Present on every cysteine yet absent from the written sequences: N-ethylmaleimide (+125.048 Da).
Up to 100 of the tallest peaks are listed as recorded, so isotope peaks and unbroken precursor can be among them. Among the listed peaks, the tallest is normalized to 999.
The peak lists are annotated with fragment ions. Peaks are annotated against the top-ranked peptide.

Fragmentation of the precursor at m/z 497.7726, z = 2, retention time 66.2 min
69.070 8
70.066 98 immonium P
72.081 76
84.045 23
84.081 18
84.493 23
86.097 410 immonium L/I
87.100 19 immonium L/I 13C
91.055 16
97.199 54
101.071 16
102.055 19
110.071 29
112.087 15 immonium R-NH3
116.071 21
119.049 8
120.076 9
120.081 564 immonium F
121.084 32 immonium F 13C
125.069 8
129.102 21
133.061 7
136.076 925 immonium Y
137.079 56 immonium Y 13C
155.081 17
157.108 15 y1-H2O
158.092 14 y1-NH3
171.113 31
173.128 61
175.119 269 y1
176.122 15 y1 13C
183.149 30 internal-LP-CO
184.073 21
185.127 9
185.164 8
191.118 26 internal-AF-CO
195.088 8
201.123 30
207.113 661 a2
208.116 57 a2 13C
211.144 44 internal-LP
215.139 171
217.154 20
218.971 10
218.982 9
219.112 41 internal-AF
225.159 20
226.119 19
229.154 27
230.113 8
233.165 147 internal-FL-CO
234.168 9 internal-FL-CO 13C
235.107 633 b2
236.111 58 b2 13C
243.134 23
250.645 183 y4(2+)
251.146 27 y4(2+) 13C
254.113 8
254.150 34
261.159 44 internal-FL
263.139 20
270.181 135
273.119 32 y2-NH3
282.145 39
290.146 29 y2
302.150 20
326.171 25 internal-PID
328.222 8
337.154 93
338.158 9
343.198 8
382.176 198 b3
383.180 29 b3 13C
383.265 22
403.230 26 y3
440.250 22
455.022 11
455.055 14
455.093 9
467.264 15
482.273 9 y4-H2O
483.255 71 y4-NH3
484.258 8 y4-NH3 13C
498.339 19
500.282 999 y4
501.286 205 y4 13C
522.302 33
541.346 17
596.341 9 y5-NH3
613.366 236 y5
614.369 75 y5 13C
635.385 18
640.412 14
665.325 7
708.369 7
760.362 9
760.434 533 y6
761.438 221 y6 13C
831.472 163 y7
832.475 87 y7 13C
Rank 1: YAFLPIDR - 99%
Modifications: none
Molecular formula: C48H71N11O12
Theoretical neutral mass: 993.5284 Da
Error: +2.3 ppm
Bonds covered: 7 of 7
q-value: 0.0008
Taxon: Caenorhabditis elegans
Neutral mass: 993.531 Da
Cleavage: one end was not made by the enzyme
Residues whose order the peaks leave open: none

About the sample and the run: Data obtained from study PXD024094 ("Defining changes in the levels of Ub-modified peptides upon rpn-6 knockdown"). This sample is of Caenorhabditis elegans origin. Experimental condition: material: whole worms; genotype: wild type; time: day 5 of adulthood; extract: diGly (K-ε-GG) peptide enrichment; treatment: vector RNAi (control). The protease here was trypsin. Acquisition details: instrument Q Exactive HF, fragmentation HCD.